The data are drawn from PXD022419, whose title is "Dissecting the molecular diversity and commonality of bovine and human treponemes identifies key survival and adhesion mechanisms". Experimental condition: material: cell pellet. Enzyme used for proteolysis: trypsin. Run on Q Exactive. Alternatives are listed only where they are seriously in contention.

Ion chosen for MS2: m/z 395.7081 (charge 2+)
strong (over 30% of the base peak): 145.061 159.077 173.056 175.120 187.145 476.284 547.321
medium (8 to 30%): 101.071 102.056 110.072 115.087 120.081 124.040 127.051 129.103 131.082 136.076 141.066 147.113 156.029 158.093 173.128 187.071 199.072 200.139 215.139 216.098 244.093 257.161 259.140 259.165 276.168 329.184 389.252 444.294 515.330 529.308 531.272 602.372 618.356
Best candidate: DGAASLTR
Probability correct: 99%
Close rivals: none close
Calculated mass: 789.3981 Da | Error: +4.5 ppm | Share of listed intensity explained: 66% | From protein: Protein-glutamate methylesterase/protein-glutamine glutaminase (cheB, A0AA87NU91) | Residues: 328-335
Fragment matches:
131.08: AS-CO internal
141.07: AS-H2O internal
145.06: a2
158.09: y1-NH3
159.08: AS internal
173.06: b2
175.12: y1
187.15: LT-CO internal
215.14: LT internal
216.10: a3
244.09: b3
259.14: y2-NH3
276.17: y2
329.18: y7-H2O++
389.25: y3
476.28: y4
529.31: y5-H2O
547.32: y5
618.36: y6